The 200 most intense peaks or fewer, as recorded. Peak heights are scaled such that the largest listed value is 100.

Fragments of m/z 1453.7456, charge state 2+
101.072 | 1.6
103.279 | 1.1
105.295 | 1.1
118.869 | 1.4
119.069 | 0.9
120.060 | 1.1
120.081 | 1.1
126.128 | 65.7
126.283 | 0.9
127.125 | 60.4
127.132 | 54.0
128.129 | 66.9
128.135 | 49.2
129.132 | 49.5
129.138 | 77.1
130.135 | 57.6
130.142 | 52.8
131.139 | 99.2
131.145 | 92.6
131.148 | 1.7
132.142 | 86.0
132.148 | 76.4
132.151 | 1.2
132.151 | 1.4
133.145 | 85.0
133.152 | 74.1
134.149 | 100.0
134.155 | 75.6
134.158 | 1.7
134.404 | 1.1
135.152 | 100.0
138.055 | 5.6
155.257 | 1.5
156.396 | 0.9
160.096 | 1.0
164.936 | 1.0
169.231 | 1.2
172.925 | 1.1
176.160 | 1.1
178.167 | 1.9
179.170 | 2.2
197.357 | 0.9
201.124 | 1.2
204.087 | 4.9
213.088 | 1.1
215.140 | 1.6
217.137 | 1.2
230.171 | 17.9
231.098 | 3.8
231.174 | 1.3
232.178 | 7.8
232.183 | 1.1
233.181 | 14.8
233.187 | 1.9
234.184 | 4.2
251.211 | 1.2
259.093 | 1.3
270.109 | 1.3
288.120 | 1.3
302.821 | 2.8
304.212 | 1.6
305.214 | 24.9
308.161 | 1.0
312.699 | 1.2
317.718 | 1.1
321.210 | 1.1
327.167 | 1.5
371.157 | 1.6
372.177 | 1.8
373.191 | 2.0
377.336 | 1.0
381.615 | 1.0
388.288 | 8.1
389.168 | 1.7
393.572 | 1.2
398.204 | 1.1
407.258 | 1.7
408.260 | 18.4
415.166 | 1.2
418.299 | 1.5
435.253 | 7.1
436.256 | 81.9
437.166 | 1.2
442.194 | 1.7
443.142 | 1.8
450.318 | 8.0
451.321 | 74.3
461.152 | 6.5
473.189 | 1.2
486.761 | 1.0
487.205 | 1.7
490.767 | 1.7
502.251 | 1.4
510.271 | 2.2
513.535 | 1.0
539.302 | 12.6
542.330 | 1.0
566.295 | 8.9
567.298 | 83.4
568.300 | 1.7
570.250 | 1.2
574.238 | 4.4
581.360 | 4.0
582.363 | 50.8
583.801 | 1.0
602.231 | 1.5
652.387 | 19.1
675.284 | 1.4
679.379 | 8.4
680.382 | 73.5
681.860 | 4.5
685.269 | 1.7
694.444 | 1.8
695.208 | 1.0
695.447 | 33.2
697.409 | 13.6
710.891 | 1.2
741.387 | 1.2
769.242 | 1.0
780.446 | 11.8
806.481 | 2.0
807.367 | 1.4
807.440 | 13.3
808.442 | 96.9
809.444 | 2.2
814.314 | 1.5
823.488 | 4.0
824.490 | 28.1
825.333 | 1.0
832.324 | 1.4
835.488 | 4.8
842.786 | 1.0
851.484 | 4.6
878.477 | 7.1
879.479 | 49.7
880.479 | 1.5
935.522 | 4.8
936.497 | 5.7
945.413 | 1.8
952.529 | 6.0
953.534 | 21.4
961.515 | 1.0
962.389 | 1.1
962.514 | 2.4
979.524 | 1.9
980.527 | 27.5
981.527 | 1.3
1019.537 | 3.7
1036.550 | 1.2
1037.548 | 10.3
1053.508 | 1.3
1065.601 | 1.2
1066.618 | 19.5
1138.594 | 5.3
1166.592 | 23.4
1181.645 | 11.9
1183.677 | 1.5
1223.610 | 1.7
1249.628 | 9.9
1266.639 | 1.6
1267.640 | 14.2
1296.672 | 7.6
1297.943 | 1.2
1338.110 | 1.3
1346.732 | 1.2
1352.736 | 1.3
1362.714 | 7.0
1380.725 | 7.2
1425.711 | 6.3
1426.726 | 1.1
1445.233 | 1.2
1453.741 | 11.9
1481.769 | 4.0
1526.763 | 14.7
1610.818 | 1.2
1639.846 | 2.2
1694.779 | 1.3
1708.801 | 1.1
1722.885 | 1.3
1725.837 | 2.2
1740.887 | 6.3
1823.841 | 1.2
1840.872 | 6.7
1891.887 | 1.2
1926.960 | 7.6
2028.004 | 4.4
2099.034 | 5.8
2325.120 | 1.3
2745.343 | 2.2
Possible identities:
1. (+304.21)-MMLQATGETITEDDIEELMK(+304.21): 0.99
Molecular formula: C111[13C]14H210N24[15N]4O43S3
Error: +5.0 ppm
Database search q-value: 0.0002
From protein: Troponin C, slow skeletal and cardiac muscles (Tnnc1, P19123)
Order not shown by the fragments: none
Assignments: 451.321: y1, 582.363: y2, 695.447: y3, 824.490: y4, 953.534: y5, 1066.618: y6, 1181.645: y7, 1296.672: y8, 1425.711: y9, 1526.763: y10, 1639.846: y11, 1740.887: y12, 1926.960: y14, 2028.004: y15, 2099.034: y16, 436.256: b1, 567.298: b2, 680.382: b3, 808.442: b4, 879.479: b5, 980.527: b6, 1037.548: b7, 1166.592: b8, 1267.640: b9, 1380.725: b10, 1481.769: b11, 1610.818: b12, 1725.837: b13, 1840.872: b14, 2325.120: b18, 806.481: y4-H2O, 935.522: y5-H2O, 1722.885: y12-H2O, 962.514: b6-H2O, 1019.537: b7-H2O, 1249.628: b9-H2O, 1362.714: b10-H2O, 1708.801: b13-NH3, 1823.841: b14-NH3, 408.260: a1, 539.302: a2, 652.387: a3, 780.446: a4, 851.484: a5, 952.529: a6, 1138.594: a8, 1352.736: a10, 1445.233: precursor-NH3^2, 1453.741: precursor^2, 213.088: internal ET-H2O, 215.140: internal TI, 231.098: internal ET, 259.093: internal EE, 270.109: internal TGE-H2O, 288.120: internal TGE, 372.177: internal IEE, 373.191: internal MLQ, 389.168: internal TGET, 461.152: internal TEDD, 473.189: internal EDDI, 487.205: internal DIEE, 101.072: Q immonium, 305.214: tag ion, 126.128: tag reporter, 127.125: tag reporter, 127.132: tag reporter, 128.129: tag reporter, 128.135: tag reporter, 129.132: tag reporter, 129.138: tag reporter, 130.135: tag reporter, 130.142: tag reporter, 131.139: tag reporter, 131.145: tag reporter, 131.148: tag reporter, 132.142: tag reporter, 132.148: tag reporter, 132.151: tag reporter, 132.151: tag reporter, 133.145: tag reporter, 133.152: tag reporter, 134.149: tag reporter, 134.155: tag reporter, 134.158: tag reporter, 135.152: tag reporter, 568.300: b2+i, 809.444: b4+i, 880.479: b5+i, 981.527: b6+i, 1426.726: y9+i

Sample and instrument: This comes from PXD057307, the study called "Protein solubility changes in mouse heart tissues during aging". Biological source: Mus musculus. Tissue fractions run on short SDS gels, in-gel trypsin digestion, 18-plex TMT labeling, pooled, basic pH reverse phase fractionation, nano C18 90 min gradient, Q Exactive HF data-dependent acquisition with HCD. The digesting enzyme was trypsin. Instrument: Q Exactive HF (fragmentation by HCD).